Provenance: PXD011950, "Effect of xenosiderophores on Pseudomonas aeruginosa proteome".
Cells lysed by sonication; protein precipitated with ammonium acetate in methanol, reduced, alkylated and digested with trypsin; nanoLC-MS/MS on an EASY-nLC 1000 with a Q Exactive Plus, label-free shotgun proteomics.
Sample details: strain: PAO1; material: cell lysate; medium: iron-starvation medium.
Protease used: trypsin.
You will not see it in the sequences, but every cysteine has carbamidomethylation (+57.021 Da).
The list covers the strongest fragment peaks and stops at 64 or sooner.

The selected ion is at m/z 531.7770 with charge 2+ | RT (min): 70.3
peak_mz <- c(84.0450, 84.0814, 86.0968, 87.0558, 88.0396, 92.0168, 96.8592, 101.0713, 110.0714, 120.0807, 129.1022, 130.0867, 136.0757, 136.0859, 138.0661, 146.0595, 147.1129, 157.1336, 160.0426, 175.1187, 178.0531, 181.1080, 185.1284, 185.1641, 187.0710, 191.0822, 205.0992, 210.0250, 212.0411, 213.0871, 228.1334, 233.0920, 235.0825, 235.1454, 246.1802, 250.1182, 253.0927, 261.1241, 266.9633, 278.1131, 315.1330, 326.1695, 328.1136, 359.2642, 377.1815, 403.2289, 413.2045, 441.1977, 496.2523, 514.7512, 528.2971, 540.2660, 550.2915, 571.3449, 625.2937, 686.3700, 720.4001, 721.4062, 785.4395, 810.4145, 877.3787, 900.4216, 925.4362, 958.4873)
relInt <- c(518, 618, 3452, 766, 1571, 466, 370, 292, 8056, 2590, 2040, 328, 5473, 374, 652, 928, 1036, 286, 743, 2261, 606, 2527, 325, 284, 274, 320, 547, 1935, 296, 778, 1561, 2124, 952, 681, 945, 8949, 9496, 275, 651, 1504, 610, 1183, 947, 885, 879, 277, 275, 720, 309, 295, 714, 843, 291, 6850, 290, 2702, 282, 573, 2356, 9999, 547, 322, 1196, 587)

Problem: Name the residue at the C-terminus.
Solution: K, that is, lysine.

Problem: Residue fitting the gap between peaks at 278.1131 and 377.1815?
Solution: The spacing of 99.0684 matches valine (V), whose residue mass is 99.0684.

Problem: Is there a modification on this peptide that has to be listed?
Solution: Nope.

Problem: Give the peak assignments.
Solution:
147.1129 y1
246.1802 y2
359.2642 y3
571.3449 y5
686.3700 y6
785.4395 y7
278.1131 b2
377.1815 b3
129.1022 y1-H2O
130.0867 y1-NH3
87.0558 a1
250.1182 a2
326.1695 int. PDI
328.1136 int. DPD
441.1977 int. DPDI
84.0814 immonium K-NH3
86.0968 immonium L/I
88.0396 immonium D
136.0757 immonium Y

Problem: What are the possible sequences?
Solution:
#1 NYVDPDIVK (secure, 99%)

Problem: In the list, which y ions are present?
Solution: y1, y2, y3, y5, y6 and y7.